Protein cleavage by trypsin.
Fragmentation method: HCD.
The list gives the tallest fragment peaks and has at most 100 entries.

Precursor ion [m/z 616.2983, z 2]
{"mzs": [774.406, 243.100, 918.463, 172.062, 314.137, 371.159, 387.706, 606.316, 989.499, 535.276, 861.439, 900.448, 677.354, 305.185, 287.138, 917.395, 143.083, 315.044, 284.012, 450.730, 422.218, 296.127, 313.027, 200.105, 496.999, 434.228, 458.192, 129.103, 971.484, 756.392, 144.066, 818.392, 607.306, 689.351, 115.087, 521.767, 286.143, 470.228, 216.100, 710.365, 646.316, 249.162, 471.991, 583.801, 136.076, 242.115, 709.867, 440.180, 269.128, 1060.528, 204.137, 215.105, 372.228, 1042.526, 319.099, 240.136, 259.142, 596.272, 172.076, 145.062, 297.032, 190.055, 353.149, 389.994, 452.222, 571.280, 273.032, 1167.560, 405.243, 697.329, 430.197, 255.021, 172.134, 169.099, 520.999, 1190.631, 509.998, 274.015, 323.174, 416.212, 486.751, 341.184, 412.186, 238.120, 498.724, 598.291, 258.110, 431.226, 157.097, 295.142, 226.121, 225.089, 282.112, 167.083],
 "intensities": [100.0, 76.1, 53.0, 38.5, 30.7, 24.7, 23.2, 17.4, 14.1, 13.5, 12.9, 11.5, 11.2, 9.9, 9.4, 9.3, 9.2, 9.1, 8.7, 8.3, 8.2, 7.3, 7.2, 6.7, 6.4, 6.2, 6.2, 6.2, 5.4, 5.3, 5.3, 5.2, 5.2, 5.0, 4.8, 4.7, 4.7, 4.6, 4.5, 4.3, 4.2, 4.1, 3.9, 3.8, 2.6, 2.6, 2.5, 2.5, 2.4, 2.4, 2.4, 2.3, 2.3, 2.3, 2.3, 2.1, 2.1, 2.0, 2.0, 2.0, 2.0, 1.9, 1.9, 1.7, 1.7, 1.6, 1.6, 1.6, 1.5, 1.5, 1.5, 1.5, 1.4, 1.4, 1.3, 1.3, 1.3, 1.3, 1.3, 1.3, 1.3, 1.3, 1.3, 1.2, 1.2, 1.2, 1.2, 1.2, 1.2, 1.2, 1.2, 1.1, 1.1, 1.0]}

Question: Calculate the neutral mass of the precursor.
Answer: Computed: 1230.582 Da. Method: (m/z − 1.00728) × 2.

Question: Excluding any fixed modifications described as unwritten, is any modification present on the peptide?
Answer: Yes. To be listed: acetylation on the N-terminus.

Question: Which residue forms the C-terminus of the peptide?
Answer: K = lysine.

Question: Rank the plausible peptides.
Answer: [+42.0106]-EAAGSPAATETGK
Match confidence: confident

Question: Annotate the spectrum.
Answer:
AA-CO internal	115.087
y1-H2O	129.103
AA internal	143.083
a1	144.066
GS internal	145.062
PA internal	169.099
b1	172.062
AAG internal	200.105
y2	204.137
a2	215.105
AGS internal	216.100
b2-H2O	225.089
PAA internal	240.136
GSP internal	242.115
b2	243.100
a3	286.143
AAGS internal	287.138
b3-H2O	296.127
y3	305.185
b3	314.137
PAAT internal	341.184
b4-H2O	353.149
b4	371.159
y8^2	387.706
y9-H2O^2	422.218
a5	430.197
y9^2	431.226
y4	434.228
b5-H2O	440.180
y10-H2O^2	450.730
b5	458.192
PAATE internal	470.228
y12-H2O^2	521.767
y5	535.276
PAATET internal	571.280
y6	606.316
y7	677.354
y8-H2O	756.392
y8	774.406
y9	861.439
y10-H2O	900.448
y10	918.463
y11-H2O	971.484
y11	989.499
y12-H2O	1042.526
y12	1060.528